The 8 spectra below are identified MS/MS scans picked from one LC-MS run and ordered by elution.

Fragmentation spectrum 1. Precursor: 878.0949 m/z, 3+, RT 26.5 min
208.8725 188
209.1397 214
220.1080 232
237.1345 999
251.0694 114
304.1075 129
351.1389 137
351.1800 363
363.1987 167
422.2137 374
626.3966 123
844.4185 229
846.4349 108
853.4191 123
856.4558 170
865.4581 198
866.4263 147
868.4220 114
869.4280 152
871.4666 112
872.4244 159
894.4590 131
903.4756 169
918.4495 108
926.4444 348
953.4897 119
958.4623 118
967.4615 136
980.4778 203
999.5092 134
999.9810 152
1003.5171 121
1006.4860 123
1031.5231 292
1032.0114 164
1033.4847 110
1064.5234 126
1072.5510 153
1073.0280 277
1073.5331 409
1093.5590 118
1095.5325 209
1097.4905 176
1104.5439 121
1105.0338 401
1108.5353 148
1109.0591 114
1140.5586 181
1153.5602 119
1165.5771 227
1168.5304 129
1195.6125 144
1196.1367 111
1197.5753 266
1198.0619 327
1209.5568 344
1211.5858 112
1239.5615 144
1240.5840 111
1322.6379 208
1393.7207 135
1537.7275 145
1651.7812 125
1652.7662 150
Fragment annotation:
865.4581 y7
980.4778 y8 +D
1209.5568 y10 +ND
1322.6379 y11 +L
1537.7275 y13 +SQ
1651.7812 y14 +N
926.4444 y16^2+ +SL
999.9810 y17^2+ +M(+15.99)
1105.0338 y19^2+ +PI
1140.5586 y20^2+ +A
1197.5753 y21^2+ +N
237.1345 b2 +VH
351.1800 b3 +N
422.2137 b4 +A
866.4263 b8
1093.5590 b10 +LN
1165.5771 y21-CH4SO^2+
209.1397 a2
Leading candidate: VHNAPIM(+15.99)SLNSQLNDDAQRYAEK with an M+2 precursor
Certainty: fairly high
Explained intensity: 41% | Bonds covered: 12 of 22 | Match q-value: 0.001

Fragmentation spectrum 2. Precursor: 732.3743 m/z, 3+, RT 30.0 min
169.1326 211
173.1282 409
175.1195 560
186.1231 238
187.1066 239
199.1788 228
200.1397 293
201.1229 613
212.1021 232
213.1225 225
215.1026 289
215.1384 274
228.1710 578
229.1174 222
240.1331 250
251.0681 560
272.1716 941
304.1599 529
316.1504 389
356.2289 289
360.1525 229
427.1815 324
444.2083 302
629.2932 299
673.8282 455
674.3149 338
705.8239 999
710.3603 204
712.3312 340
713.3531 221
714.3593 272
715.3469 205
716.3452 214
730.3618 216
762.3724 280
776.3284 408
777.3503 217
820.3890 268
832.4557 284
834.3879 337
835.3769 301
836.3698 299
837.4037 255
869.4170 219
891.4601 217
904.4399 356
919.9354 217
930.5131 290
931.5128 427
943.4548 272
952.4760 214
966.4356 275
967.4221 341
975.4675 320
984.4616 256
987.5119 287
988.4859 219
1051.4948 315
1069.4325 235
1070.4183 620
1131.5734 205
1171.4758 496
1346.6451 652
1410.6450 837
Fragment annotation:
175.1195 y1 +R
272.1716 y2 +P
629.2932 y5 +NNE
776.3284 y6 +M(+15.99)
904.4399 y7 +K
1051.4948 y8 +F
1410.6450 y11 +PFD
705.8239 y11^2+
762.3724 y12^2+ +I
869.4170 y14^2+ +VD
919.9354 y15^2+ +T
228.1710 b2 +VK
356.2289 b3 +Q
444.2083 y7-NH3^2+
1346.6451 y11-CH4SO
673.8282 y11-CH4SO^2+
975.4675 y16-NH3^2+
316.1504 int TVD
360.1525 int PFD
Leading candidate: VKQTVDIPFDFKM(+15.99)NNEPR with an M+1 precursor
Certainty: high
Explained intensity: 39% | Bonds covered: 11 of 17 | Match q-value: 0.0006

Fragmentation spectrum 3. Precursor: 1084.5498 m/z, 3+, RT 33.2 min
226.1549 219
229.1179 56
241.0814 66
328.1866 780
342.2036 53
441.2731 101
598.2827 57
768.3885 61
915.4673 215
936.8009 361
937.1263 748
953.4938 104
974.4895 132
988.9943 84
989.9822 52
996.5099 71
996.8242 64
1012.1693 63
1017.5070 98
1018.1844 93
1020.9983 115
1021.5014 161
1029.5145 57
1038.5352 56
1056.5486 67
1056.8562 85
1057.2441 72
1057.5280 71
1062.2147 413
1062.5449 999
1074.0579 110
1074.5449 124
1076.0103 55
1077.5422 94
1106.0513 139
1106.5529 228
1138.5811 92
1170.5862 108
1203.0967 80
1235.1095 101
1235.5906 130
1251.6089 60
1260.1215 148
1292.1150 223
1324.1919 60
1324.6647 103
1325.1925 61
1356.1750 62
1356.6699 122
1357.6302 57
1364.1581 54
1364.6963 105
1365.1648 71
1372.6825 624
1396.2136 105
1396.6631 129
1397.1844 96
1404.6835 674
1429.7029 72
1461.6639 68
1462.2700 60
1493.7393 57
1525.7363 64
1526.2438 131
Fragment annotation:
1020.9983 y18^2+
1077.5422 y19^2+ +L
1106.0513 y20^2+ +G
1170.5862 y21^2+ +E
1235.1095 y22^2+ +E
1292.1150 y23^2+ +N
1404.6835 y25^2+ +PK
974.4895 y26^3+ +L
1525.7363 y27^2+ +E
1017.5070 y27^3+
328.1866 b3 +VVE
441.2731 b4 +L
1038.5352 b9
915.4673 b17^2+
1356.1750 b25^2+
988.9943 y18-CH4SO^2+
1074.0579 y20-CH4SO^2+
1138.5811 y21-CH4SO^2+
1203.0967 y22-CH4SO^2+
1260.1215 y23-CH4SO^2+
1372.6825 y25-CH4SO^2+
1021.5014 b9-NH3
1062.2147 p-CH4SO^3+
342.2036 int VEL
598.2827 int PKNEE
1062.5449 p-CH4SO^3+ isotope
1106.5529 y20^2+ isotope
1356.6699 b25^2+ isotope
1526.2438 y27^2+ isotope
Leading candidate: VVELPKNEEGLGFNVM(+15.99)GGREQNSPIYISR with an M+3 precursor
Certainty: fairly high
Explained intensity: 62% | Bonds covered: 11 of 28 | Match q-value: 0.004

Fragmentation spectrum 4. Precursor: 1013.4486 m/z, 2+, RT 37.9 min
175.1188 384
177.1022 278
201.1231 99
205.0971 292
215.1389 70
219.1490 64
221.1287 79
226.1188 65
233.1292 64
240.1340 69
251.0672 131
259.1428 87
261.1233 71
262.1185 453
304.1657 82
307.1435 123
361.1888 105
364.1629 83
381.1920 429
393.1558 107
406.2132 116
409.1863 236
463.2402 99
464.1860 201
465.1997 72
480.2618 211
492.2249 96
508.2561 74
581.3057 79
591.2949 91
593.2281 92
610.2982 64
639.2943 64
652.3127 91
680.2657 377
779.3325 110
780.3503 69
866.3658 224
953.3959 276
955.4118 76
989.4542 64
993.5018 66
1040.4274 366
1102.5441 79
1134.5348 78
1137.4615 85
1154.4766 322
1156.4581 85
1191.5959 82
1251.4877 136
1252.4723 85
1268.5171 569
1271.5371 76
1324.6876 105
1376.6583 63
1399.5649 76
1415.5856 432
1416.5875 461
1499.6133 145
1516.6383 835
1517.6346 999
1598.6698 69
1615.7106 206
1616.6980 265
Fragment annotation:
175.1188 y1 +R
393.1558 y3 +CD
464.1860 y4 +A
593.2281 y5 +E
680.2657 y6 +S
779.3325 y7 +V
866.3658 y8 +S
953.3959 y9 +S
1040.4274 y10 +S
1154.4766 y11 +N
1268.5171 y12 +N
1415.5856 y13 +F
1516.6383 y14 +T
1615.7106 y15 +V
205.0971 b2 +GF
262.1185 b3 +G
409.1863 b4 +F
508.2561 b5 +V
1137.4615 y11-NH3
1251.4877 y12-NH3
1499.6133 y14-NH3
1598.6698 y15-NH3
591.2949 b6-H2O
177.1022 a2
381.1920 a4
480.2618 a5
201.1231 int VT
304.1657 int GFV
1416.5875 y13 isotope
1517.6346 y14 isotope
Leading candidate: GFGFVTFNNSSSVSEACDR with an M+2 precursor
Certainty: fairly high

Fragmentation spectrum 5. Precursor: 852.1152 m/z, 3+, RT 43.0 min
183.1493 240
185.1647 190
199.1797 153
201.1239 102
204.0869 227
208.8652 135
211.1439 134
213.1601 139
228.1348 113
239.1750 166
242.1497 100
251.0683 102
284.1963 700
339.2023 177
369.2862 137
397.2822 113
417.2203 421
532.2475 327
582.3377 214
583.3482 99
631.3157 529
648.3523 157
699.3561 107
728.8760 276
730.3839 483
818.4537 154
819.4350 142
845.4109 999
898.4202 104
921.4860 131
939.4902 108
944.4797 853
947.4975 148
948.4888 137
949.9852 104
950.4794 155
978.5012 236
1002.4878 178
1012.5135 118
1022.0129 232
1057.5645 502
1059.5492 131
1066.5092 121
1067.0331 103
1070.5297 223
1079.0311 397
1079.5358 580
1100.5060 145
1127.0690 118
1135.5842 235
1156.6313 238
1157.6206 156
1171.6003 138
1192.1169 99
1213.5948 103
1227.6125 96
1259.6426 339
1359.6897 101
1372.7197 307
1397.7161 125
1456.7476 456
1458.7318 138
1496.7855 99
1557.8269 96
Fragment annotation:
417.2203 y3 +QNR
532.2475 y4 +D
631.3157 y5 +V
730.3839 y6 +V
845.4109 y7 +D
944.4797 y8 +V
1057.5645 y9 +I
1156.6313 y10 +V
1259.6426 y11 +C
1372.7197 y12 +L
949.9852 y17^2+
978.5012 y18^2+ +G
1022.0129 y19^2+ +S
1079.0311 y20^2+ +N
1135.5842 y21^2+ +I
1192.1169 y22^2+ +L
284.1963 b3 +VAL
397.2822 b4 +I
1397.7161 b14
699.3561 b14^2+
1496.7855 b15 +V
1070.5297 y20-NH3^2+
1127.0690 y21-NH3^2+
369.2862 a4
185.1647 int VI-CO
213.1601 int VI
228.1348 int IN
950.4794 y17^2+ isotope
1079.5358 y20^2+ isotope
Leading candidate: VALINSGPDEGKLCVIVDVVDQNR with an M+1 precursor
Certainty: fairly high

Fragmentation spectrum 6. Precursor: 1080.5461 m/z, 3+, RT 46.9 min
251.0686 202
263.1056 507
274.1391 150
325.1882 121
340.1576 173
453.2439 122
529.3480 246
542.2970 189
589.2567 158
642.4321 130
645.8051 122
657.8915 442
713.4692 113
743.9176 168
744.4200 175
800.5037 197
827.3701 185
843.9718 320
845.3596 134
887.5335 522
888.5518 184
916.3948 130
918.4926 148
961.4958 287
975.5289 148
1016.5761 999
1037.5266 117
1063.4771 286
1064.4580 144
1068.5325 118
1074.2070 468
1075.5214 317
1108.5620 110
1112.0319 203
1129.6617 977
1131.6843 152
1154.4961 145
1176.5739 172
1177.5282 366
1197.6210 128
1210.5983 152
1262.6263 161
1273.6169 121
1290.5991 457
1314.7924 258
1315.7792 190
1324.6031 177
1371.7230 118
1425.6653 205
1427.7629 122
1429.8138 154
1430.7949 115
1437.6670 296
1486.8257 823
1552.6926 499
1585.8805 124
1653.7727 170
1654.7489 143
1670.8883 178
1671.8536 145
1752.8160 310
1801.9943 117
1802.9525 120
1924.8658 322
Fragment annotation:
529.3480 y5
642.4321 y6 +I
713.4692 y7 +A
800.5037 y8 +S
887.5335 y9 +S
1016.5761 y10 +E
1129.6617 y11 +I
1314.7924 y13 +GK
657.8915 y13^2+
1429.8138 y14 +D
1486.8257 y15 +G
743.9176 y15^2+
1585.8805 y16 +V
843.9718 y17^2+ +T
1801.9943 y18 +D
1197.6210 y23^2+
845.3596 b7
916.3948 b8 +A
1063.4771 b9 +F
1177.5282 b10 +N
589.2567 b10^2+
1290.5991 b11 +L
645.8051 b11^2+
1437.6670 b12 +F
1552.6926 b13 +D
827.3701 b14^2+ +T
1752.8160 b15 +V
1924.8658 b17 +GD
1112.0319 b20^2+ +GKI
1176.5739 b21^2+ +E
1074.2070 p-H2O^3+
263.1056 int FD
744.4200 y15^2+ isotope
Leading candidate: EIDESRDAFNLFDTVGDGKIESSAIGLALR with an M+1 precursor
Certainty: high
Explained intensity: 68% | Bonds covered: 18 of 29 | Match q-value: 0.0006

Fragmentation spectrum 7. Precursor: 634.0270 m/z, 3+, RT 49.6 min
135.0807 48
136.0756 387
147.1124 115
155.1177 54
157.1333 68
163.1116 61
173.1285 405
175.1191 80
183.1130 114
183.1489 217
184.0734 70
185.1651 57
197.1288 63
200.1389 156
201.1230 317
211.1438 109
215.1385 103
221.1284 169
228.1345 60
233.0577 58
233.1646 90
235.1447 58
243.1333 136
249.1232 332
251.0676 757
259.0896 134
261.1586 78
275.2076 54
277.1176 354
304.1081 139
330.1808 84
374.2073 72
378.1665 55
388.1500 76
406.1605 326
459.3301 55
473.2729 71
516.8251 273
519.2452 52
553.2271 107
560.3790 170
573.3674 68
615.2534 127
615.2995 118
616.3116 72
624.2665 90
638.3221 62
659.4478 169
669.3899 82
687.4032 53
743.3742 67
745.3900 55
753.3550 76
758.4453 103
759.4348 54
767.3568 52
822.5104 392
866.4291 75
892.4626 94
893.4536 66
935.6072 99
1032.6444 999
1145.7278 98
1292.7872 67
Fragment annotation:
147.1124 y1 +K
275.2076 y2 +K
459.3301 y4 +LA
560.3790 y5 +T
659.4478 y6 +V
822.5104 y7 +Y
935.6072 y8 +I
1032.6444 y9 +P
516.8251 y9^2+
1145.7278 y10 +L
573.3674 y10^2+
1292.7872 y11 +F
201.1230 b2 +VT
753.3550 b6
866.4291 b7 +L
183.1130 b2-H2O
330.1808 b3-H2O
173.1285 a2
183.1489 int LP-CO
197.1288 int TL-H2O
200.1389 int AK
211.1438 int LP
215.1385 int TL
221.1284 int TF-CO
233.1646 int FL-CO
249.1232 int TF
261.1586 int FL
277.1176 int FE
374.2073 int PIY
378.1665 int TFE
388.1500 int FEE-H2O
406.1605 int FEE
473.2729 int PIYV
519.2452 int EEFL
553.2271 int FEEF
687.4032 int PIYVTL
136.0756 imm Y
Leading candidate: VTFEEFLPIYVTLAKK with an M+2 precursor
Certainty: high
Explained intensity: 70% | Bonds covered: 11 of 15 | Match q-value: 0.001

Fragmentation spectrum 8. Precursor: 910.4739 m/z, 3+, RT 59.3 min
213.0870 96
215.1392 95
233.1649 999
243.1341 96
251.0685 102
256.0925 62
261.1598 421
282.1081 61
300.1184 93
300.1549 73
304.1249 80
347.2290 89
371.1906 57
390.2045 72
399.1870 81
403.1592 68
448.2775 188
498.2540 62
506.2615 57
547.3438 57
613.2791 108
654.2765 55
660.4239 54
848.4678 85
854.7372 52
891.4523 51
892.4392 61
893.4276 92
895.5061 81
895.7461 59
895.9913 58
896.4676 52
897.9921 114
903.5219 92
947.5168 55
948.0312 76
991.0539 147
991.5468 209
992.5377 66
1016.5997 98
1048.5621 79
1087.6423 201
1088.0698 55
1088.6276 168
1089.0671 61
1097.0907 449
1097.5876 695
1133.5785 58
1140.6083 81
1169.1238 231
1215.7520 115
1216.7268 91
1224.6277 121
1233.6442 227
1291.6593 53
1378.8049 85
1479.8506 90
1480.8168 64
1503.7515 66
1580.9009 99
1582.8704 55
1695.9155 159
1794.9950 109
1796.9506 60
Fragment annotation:
347.2290 y3 +SIK
448.2775 y4 +T
547.3438 y5 +V
660.4239 y6 +L
903.5219 y8 +NE
1016.5997 y9 +L
1087.6423 y10 +A
1215.7520 y11 +K
1378.8049 y12 +Y
1479.8506 y13 +T
1580.9009 y14 +T
1695.9155 y15 +D
848.4678 y15^2+
1794.9950 y16 +V
897.9921 y16^2+
991.0539 y18^2+ +SV
1048.5621 y19^2+ +D
1097.0907 y20^2+ +P
1140.6083 y21^2+ +S
1169.1238 y22^2+ +G
1233.6442 y23^2+ +E
261.1598 b2 +FL
390.2045 b3 +E
1088.0698 y20-H2O^2+
1224.6277 y23-H2O^2+
233.1649 a2
213.0870 int PD
215.1392 int LE-CO
243.1341 int LE
282.1081 int SPD-H2O
300.1184 int SPD
300.1549 int LEG
399.1870 int PDSV
991.5468 y18^2+ isotope
1097.5876 y20^2+ isotope
Leading candidate: FLEGSPDSVVDTTYKALNELVTSIK with an M+3 precursor
Certainty: high
Explained intensity: 75% | Bonds covered: 19 of 24 | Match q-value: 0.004

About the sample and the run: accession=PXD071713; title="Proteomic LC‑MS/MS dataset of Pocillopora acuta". Sample from Pocillopora acuta. The study asks which coral proteins change at the onset of metamorphosis, from swimming planula to the metamorphosis-committed settler (stage 4). Pools of larvae from distinct brooding Pocillopora acuta parent colonies were sampled at both stages to consider maternal carry-over effects. Sample details: material: whole larvae (pool of 10); time: planula larva. Proteolysis: trypsin. Spectra were recorded on Q Exactive HF using HCD fragmentation.